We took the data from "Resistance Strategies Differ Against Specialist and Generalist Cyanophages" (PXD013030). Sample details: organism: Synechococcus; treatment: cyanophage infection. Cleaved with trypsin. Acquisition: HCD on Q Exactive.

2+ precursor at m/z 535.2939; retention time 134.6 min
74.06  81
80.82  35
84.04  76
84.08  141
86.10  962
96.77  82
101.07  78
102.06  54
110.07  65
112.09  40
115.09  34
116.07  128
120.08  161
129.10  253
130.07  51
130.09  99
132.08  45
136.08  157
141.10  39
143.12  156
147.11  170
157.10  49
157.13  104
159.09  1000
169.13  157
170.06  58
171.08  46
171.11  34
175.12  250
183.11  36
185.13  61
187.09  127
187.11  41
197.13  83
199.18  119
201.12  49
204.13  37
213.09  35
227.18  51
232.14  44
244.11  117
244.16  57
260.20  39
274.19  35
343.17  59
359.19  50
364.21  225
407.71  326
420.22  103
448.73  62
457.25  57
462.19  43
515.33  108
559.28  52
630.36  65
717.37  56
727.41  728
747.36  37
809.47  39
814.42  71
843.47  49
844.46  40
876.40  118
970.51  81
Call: VGWPDQIVR, 99%
Elemental formula: C49H76N14O13
Monoisotopic mass: 1068.5716 Da
Precursor mass error: +1.5 ppm
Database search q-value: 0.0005
Measured neutral mass: 1068.573 Da
Order not fixed by the main ion series: Q6-I7
Fragment ions: 84.04 imm Q-NH3, 86.10 imm L/I, 101.07 imm Q, 112.09 imm R-NH3, 129.10 a2, 157.10 b2, 159.09 imm W, 175.12 y1, 213.09 internal PD, 244.11 internal GW, 274.19 y2, 343.17 b3, 364.21 y6++, 448.73 y7-NH3++, 457.25 y7++, 515.33 y4, 630.36 y5, 727.41 y6, 970.51 y8